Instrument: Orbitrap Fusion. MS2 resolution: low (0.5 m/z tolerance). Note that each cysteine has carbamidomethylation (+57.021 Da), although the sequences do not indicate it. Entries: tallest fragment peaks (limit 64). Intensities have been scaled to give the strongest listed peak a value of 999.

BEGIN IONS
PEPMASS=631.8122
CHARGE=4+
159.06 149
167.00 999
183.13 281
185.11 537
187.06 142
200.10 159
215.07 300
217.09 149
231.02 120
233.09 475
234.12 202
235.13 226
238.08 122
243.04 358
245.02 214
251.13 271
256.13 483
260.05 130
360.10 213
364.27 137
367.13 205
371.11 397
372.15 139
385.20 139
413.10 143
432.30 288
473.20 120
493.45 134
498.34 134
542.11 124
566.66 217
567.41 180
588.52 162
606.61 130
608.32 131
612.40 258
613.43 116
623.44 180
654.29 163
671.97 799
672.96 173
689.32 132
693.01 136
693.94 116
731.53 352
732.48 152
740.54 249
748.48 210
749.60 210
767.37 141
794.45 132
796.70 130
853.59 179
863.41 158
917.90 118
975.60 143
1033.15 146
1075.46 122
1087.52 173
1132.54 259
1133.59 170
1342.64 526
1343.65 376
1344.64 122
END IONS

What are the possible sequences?
EMQADDELLHPLGPDDK(+8)NIETK(+8)
How sure: 0.99

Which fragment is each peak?
a2 at 233.09 | y2-H2O at 238.08 | b2-H2O at 243.04 | y2 at 256.13 | y3-H2O at 367.13 | b3-H2O at 371.11 | b3-H2O 13C at 372.15 | y3 at 385.20 | y4 at 498.34 | y5 at 612.40 | y5 13C at 613.43 | y11++ at 623.44 | y12++ at 671.97 | y18+++ at 689.32 | y13++ at 740.54 | y6 at 748.48 | y15++ at 853.59 | y7 at 863.41 | y16++ at 917.90 | y17++ at 975.60 | y18++ at 1033.15 | y9 at 1075.46 | y10 at 1132.54 | y10 13C at 1133.59 | y12 at 1342.64 | y12 13C at 1343.65

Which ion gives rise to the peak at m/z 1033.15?
Peak at m/z 1033.15, assigned y18++: the last 18 residues (DDELLHPLGPDDKNIETK), charge 2+.